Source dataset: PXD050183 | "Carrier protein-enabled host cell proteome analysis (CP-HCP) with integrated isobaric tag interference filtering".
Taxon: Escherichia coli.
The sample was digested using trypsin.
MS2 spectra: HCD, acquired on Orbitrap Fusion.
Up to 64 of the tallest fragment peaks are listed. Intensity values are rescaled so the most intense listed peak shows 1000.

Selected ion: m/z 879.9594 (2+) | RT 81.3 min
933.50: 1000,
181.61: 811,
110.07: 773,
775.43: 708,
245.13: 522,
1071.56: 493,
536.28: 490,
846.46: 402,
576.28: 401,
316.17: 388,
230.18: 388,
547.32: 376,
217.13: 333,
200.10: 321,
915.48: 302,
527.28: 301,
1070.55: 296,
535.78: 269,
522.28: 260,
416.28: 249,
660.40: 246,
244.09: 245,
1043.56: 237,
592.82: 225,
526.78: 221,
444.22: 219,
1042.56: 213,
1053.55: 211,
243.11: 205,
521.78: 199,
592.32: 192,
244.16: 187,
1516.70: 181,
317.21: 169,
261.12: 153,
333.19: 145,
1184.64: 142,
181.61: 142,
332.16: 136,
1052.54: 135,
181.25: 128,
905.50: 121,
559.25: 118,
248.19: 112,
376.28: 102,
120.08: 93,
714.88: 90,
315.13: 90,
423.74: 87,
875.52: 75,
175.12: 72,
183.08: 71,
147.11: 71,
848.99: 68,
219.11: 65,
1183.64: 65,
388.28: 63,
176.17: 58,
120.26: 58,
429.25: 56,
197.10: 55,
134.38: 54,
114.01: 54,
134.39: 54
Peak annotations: 261.12 [y2+], 332.16 [y3+], 576.28 [y5+], 317.21 [b1+], 416.28 [b2+], 547.32 [b3+], 660.40 [b4+], 775.43 [b5+], 846.46 [b6+], 933.50 [b7+], 1070.55 [b8+], 535.78 [b8++], 1183.64 [b9+], 592.32 [b9++], 243.11 [y2-H2O+], 244.09 [y2-NH3+], 315.13 [y3-NH3+], 559.25 [y5-NH3+], 915.48 [b7-H2O+], 1052.54 [b8-H2O+], 526.78 [b8-H2O++], 388.28 [a2+], 905.50 [a7+], 1042.56 [a8+], 200.10 [internal AQ], 217.13 [internal PF-CO], 219.11 [internal FA], 245.13 [internal PF], 316.17 [internal PFA], 429.25 [internal LPFA], 444.22 [internal PFAQ], 110.07 [H immonium], 120.08 [F immonium], 592.82 [b9++ M+1], 1043.56 [a8+ M+1]
Peptide call: [TMT6plex]-SVMIDASHLPFAQN
Reliability: near certain, 99%
Calculated monoisotopic mass: 1757.8973 Da; Bond coverage: 11 of 13; Taxon: Escherichia coli; Precursor neutral mass: 1757.904 Da; Termini: one end was not made by the enzyme